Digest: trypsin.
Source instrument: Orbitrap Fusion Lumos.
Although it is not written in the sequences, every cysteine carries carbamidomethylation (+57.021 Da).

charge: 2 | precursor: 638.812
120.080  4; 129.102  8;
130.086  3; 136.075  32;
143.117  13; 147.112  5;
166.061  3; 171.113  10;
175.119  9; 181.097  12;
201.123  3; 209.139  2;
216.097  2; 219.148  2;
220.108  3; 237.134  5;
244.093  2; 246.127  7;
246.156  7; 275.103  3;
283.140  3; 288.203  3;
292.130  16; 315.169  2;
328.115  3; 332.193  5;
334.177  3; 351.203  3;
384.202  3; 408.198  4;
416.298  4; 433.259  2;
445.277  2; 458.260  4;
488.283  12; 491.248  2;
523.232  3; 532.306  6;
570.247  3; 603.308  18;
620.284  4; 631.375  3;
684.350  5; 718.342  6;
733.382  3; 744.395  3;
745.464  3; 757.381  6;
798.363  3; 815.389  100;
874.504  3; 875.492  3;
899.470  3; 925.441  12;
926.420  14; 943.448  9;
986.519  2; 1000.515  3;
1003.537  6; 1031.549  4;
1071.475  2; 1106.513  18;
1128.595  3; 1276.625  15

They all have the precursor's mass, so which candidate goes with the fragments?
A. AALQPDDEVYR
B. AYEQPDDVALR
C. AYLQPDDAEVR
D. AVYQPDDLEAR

D: AVYQPDDLEAR. b and y ions with a match: 1 for A, 2 for B, 1 for C and 11 for D.

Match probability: 99%
Fragment matches: {"y1": 175.119, "y2": 246.156, "y4": 488.283, "y5": 603.308, "y6": 718.342, "y7": 815.389, "y7++": 408.198, "y8": 943.448, "y9": 1106.513, "b2": 171.113, "b3": 334.177, "y7-NH3": 798.363, "y8-H2O": 925.441, "y8-NH3": 926.420, "a2": 143.117, "int YQ": 292.130, "int PDD": 328.115, "imm(Y)": 136.075}
Probable co-eluting peptide: GTNEELVSIGQK, charge 2, m/z 637.83; its peaks: y1 147.112, y3 332.193, y4 445.277, y5 532.306, y6 631.375